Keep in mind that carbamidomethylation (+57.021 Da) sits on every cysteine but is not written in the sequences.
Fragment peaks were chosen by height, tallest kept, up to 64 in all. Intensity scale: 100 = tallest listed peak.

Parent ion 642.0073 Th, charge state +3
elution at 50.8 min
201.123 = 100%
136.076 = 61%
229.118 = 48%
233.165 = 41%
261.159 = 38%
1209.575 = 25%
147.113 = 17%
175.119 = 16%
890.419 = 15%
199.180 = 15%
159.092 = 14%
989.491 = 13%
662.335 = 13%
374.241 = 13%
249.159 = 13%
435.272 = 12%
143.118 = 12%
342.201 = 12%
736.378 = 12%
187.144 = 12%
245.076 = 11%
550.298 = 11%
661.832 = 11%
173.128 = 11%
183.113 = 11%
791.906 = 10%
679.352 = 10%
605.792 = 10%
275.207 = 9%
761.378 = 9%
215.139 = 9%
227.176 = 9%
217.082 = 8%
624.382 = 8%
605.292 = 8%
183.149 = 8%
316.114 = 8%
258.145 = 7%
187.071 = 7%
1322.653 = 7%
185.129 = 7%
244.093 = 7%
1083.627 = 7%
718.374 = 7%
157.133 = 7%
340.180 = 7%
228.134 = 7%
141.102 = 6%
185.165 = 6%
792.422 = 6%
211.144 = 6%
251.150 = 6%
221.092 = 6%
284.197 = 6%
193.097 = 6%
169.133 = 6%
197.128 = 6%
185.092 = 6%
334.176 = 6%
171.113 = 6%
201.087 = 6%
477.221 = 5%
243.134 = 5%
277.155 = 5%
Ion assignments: immonium Y (136.076), internal LG-CO (143.118), y1 (147.113), internal LG (171.113), internal GY-CO (193.097), internal LI-CO (199.180), a2 (201.123), internal GY (221.092), internal LI (227.176), b2 (229.118), internal IF-CO (233.165), internal EN (244.093), internal IF (261.159), y2 (275.207), internal LLG (284.197), internal LGY (334.176), b3 (342.201), internal LIF (374.241), y10^2 (605.292), y10^2+i (605.792), y11^2 (661.832), y11^2+i (662.335), y12^2 (718.374), y6 (761.378), y13^2 (791.906), y7 (890.419), y8 (989.491), y10 (1209.575), y11 (1322.653)
Rank 1: DLIFLLGYVENEQDKK 50%; or DLIFILGYVENEQDKK 50%
The I/L forms fit the peaks equally well.
Observed mass: 1923.000 Da

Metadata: The peptides result from digestion with trypsin. Mass spectrometer: Q Exactive. Fragmentation method: HCD.